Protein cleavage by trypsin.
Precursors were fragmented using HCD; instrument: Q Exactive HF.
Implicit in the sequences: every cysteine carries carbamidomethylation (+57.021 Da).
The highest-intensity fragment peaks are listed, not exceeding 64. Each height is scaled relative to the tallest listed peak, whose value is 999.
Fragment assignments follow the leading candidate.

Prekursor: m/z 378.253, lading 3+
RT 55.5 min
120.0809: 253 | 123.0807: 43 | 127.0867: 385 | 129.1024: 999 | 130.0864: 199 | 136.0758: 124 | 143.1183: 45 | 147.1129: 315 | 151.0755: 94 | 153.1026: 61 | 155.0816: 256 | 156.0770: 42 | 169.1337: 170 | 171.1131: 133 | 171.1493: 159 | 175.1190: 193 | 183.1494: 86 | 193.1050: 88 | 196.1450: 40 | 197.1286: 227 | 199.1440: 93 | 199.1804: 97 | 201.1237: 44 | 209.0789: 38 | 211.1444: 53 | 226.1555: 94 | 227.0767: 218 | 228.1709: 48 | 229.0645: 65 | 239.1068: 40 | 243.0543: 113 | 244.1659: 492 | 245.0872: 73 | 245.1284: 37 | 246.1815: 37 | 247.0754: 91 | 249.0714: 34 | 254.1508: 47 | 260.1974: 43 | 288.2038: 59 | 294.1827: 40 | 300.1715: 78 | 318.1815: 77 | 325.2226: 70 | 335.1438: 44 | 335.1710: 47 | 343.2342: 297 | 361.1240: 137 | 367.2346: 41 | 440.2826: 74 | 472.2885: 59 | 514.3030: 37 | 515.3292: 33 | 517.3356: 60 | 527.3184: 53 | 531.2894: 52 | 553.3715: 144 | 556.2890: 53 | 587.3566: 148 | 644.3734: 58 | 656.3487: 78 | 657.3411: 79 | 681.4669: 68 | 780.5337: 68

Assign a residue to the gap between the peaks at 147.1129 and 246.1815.
That is a gap of 99.0686, so it matches valine (V) (residue mass 99.0684).

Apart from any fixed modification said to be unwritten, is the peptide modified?
No, nothing to report.

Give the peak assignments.
129.1024 y1-18, 127.0867 a2, 147.1129 y1, 343.2342 y3, 155.0816 b2, 130.0864 y1-17, 553.3715 y5, 226.1555 a3, 325.2226 y3-18, 681.4669 y6, 780.5337 y7, 228.1709 y2-18, 254.1508 b3, 246.1815 y2

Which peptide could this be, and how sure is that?
GPVVVKPIPVK - 99%

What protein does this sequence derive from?
Mitogen-activated protein kinase kinase kinase 1 (MAP3K1, Q13233), residues 209 to 219.

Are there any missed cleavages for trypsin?
No.

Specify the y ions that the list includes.
y1, y2, y3, y5, y6 and y7.

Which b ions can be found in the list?
b2 and b3.